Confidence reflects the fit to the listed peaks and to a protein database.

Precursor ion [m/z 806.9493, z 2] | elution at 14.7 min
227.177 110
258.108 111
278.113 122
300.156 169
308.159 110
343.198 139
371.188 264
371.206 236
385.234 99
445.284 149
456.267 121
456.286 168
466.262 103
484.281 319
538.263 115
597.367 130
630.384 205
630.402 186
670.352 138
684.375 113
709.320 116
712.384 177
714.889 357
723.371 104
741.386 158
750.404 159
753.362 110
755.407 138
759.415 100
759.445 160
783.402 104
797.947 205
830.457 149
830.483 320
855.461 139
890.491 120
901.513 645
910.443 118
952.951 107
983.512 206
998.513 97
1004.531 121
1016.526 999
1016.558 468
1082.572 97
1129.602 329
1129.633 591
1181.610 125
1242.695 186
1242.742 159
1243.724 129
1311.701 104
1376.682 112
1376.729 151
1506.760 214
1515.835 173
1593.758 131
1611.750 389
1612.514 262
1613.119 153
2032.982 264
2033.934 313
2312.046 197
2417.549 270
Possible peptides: {"LAGELLDAAEGKGAAVK": 0.99}
Mods: none; Error: +0.5 ppm; Matched intensity: 46%; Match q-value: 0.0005; Order not fixed by the main ion series: G3-E4, G11-K12, G13-A15, V16-K17
Annotated peaks: int. LL at 227.177 | int. GEL at 300.156 | a4 at 343.198 | b4 at 371.188 | y5 at 445.284 | a5 at 456.286 | b5-H2O at 466.262 | b5 at 484.281 | b6 at 597.367 | y7 at 630.402 | b15 2+ at 684.375 | b7 at 712.384 | y15 2+ at 714.889 | y16 2+ at 750.404 | y8 at 759.445 | prec-H2O 2+ at 797.947 | y9 at 830.483 | y10 at 901.513 | b10 at 983.512 | y11-H2O at 998.513 | y11 at 1016.526 | y12 at 1129.633 | y13 at 1242.695

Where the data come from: Peptides were generated by digestion with trypsin. These spectra were measured on Q Exactive HF.